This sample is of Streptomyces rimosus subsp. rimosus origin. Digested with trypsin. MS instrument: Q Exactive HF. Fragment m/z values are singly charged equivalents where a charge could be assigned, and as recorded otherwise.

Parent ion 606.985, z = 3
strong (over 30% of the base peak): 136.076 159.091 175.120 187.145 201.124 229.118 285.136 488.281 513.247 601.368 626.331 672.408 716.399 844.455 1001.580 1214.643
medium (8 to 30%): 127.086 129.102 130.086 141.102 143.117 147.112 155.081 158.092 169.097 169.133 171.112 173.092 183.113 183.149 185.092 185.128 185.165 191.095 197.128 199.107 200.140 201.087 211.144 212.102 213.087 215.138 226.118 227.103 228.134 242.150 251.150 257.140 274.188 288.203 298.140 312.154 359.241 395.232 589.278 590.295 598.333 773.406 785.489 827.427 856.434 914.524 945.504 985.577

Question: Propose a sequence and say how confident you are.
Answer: HFIDLFTTQDLEALR (0.99)

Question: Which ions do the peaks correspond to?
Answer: 158.09 = y1-NH3 | 175.12 = y1 | 257.14 = a2 | 285.14 = b2 | 288.20 = y2 | 359.24 = y3 | 488.28 = y4 | 513.25 = b4 | 598.33 = a5 | 601.37 = y5 | 626.33 = b5 | 716.40 = y6 | 773.41 = b6 | 827.43 = y7-NH3 | 844.46 = y7 | 856.43 = b7-H2O | 945.50 = y8